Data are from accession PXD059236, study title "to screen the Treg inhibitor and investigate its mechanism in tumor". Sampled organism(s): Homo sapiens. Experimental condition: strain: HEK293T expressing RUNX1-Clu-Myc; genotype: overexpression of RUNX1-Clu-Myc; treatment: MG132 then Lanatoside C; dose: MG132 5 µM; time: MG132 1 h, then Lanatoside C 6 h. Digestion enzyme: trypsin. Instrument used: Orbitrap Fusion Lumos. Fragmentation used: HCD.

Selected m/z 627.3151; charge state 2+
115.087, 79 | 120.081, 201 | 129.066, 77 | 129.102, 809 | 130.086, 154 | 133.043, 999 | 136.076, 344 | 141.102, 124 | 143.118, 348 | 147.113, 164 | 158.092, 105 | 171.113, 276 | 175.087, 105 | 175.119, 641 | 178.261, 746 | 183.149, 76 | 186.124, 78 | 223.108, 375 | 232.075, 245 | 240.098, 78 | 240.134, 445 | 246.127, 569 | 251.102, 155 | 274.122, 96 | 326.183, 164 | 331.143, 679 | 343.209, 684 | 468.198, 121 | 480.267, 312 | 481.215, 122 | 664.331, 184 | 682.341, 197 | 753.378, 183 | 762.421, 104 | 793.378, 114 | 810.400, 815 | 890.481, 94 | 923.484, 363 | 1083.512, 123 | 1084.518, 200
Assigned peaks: 129.066 internal GA; 133.043 C(cam) immonium; 143.118 a(2); 158.092 y(1)-NH3; 171.113 b(2); 175.119 y(1); 232.075 internal AC[Carbamidomethyl]; 246.127 internal C[Carbamidomethyl]I-CO; 274.122 internal C[Carbamidomethyl]I; 326.183 y(3)-NH3; 331.143 b(3); 343.209 y(3); 468.198 internal GAW[Oxidation]H; 480.267 y(4); 682.341 y(5); 753.378 y(6); 793.378 y(7)-NH3; 810.400 y(7); 923.484 y(8); 1083.512 y(9)
Best hit: VAC[Carbamidomethyl]IGAW[Oxidation]HPAR
Conf.: 0.75